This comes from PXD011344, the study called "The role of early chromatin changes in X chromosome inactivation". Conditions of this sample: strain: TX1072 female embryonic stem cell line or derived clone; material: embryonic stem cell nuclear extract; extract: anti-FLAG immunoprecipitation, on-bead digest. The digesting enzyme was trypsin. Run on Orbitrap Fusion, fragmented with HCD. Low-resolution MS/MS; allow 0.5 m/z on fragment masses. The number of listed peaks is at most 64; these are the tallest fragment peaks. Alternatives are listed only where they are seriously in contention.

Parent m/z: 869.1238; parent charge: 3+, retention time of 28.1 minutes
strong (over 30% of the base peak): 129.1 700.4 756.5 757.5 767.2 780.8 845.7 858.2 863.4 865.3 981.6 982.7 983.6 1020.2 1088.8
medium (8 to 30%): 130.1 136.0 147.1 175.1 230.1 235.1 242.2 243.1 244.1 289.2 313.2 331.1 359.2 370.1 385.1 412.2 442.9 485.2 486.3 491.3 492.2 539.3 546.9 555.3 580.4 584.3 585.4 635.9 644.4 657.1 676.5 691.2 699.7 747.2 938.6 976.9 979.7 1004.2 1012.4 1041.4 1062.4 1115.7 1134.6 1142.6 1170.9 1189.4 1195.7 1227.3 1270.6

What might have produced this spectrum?
1. TQTVHSTYSHQQLIPHVYPVAAK, 0.99

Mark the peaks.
{"147.1": "y1", "289.2": "y3", "485.2": "y5", "442.9": "y8++", "981.6": "y9", "491.3": "y9++", "976.9": "y17++", "1020.2": "y18++", "1088.8": "y19++", "230.1": "b2", "331.1": "b3", "1142.6": "b10", "1270.6": "b11", "635.9": "b11++", "699.7": "b12++", "756.5": "b13++", "979.7": "b17++", "129.1": "y1-H2O", "370.1": "y4-H2O", "313.2": "b3-H2O", "412.2": "b4-H2O", "747.2": "y7 or b13-H2O++", "863.4": "precursor-H2O+++", "136.0": "imm(Y)", "982.7": "y9 isotope"}